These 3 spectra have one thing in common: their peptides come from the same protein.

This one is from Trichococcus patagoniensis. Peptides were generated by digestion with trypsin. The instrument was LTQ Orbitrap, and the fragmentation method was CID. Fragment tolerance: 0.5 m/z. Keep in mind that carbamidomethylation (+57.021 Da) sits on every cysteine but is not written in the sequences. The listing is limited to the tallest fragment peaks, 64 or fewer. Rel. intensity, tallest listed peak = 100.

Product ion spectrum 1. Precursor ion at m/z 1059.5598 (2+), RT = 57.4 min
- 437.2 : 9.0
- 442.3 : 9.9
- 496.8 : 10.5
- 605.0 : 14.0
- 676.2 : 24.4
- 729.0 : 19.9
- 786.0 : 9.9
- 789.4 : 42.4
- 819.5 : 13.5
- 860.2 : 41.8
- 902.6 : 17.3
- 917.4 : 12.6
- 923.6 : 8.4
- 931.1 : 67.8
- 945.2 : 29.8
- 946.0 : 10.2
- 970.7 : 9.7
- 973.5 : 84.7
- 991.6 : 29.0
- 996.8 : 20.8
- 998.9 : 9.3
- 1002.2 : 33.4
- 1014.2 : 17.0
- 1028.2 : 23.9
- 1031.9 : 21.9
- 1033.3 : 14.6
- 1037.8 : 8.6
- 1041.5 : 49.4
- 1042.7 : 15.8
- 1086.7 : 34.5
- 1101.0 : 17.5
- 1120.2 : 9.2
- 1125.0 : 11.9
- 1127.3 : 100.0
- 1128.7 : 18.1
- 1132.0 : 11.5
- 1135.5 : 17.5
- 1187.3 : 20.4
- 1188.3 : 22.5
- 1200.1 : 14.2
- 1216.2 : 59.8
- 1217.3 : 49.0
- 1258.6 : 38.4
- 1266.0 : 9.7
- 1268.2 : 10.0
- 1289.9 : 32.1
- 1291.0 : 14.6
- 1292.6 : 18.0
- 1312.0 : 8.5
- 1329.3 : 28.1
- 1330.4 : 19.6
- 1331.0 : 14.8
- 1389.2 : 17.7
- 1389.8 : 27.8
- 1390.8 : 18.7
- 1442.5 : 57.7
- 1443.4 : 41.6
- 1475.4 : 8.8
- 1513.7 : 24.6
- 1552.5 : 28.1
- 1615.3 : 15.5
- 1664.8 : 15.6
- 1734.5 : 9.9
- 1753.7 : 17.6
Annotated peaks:
605.0	y5
676.2	y6
789.4	y7
902.6	y8
973.5	y9
1086.7	y10
1187.3	y11
1258.6	y12
1389.8	y13
1552.5	y14
1002.2	y18 2+
437.2	b4
729.0	b6
860.2	b7
931.1	b8
1216.2	b11
1442.5	b13
1513.7	b14
1664.8	y15-NH3
1014.2	b9-H2O
1127.3	b10-H2O
1217.3	b11 M+1
1390.8	y13 M+1
1443.4	b13 M+1
Candidate sequences:
- DLHAEYMATIALIATSIER (confidence 90%)

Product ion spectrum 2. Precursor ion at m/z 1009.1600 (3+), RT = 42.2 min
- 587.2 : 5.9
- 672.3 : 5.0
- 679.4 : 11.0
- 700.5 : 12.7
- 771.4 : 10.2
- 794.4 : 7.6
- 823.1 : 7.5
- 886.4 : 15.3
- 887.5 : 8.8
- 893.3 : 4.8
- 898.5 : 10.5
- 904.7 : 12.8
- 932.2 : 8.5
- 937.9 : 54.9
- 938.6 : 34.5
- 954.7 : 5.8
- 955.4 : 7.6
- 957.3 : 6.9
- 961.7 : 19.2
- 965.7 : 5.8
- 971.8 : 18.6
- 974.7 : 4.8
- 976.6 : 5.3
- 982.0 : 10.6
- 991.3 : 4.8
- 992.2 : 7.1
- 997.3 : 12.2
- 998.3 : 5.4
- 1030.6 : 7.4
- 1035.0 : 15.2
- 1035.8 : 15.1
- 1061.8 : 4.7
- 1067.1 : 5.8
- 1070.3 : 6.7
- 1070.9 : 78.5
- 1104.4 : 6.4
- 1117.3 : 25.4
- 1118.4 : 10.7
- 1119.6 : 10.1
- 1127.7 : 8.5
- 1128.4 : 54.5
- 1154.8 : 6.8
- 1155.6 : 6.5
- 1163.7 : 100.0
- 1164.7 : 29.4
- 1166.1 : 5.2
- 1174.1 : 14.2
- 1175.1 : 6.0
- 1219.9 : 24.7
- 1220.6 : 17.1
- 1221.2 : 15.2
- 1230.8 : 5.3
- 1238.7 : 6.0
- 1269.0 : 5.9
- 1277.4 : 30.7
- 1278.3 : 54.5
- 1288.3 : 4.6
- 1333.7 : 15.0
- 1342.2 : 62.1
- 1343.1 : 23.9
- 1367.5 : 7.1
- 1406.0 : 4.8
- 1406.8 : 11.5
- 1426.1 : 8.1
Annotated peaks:
679.4	y5
794.4	y6
893.3	y7
1030.6	y8
1117.3	y9
1367.5	y11
823.1	y13 2+
904.7	y14 2+
961.7	y15 2+
1035.0	y16 2+
1070.9	y17 2+
1128.4	y18 2+
1163.7	y19 2+
1219.9	y20 2+
1277.4	y21 2+
1342.2	y22 2+
1406.0	y23 2+
937.9	y23 3+
587.2	b5
700.5	b6
771.4	b7
886.4	b8
957.3	b9
1104.4	b10
898.5	b15 2+
1067.1	b18 2+
1174.1	b20 2+
1238.7	b21 2+
1288.3	b22 2+
1426.1	b24 2+
887.5	b8 M+1
1118.4	y9 M+1
Candidate sequences:
- LTKEDIADAFNYNYHLSHVDEVFER (confidence 90%)

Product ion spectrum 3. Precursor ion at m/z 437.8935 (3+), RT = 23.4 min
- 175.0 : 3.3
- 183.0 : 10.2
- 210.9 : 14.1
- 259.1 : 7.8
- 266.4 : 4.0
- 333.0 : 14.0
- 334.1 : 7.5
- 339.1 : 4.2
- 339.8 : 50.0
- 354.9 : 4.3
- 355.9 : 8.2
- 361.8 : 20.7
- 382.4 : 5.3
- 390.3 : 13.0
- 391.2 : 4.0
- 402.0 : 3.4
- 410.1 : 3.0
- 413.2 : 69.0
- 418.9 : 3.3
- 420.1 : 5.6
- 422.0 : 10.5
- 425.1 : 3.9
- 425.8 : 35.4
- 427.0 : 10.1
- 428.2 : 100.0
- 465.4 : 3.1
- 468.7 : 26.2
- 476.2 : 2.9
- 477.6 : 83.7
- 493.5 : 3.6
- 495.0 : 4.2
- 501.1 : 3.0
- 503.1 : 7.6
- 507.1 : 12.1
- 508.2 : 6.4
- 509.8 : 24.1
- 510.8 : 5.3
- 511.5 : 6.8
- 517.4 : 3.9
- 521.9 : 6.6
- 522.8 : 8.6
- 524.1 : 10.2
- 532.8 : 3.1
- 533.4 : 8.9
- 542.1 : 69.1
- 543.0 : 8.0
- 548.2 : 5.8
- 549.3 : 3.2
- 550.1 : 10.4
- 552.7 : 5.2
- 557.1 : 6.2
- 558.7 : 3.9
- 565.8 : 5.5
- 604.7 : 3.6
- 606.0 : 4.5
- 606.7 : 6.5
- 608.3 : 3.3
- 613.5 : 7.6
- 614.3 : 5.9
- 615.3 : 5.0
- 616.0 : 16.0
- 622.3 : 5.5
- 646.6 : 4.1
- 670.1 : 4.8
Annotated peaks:
339.8	y6 2+
413.2	y7 2+
477.6	y8 2+
542.1	y9 2+
468.7	y8-H2O 2+
533.4	y9-H2O 2+
Candidate sequences:
- EVEEFFAKGQK (confidence 95%)

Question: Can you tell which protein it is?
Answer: Adenylosuccinate lyase (C8U37_11340, A0A2T5IIG7).

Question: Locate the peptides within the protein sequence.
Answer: DLHAEYMATIALIATSIER (217-235), EVEEFFAKGQK (250-260), LTKEDIADAFNYNYHLSHVDEVFER (403-427).

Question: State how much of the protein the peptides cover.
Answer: The sequence coverage is 55 of 432 residues, equal to 13%.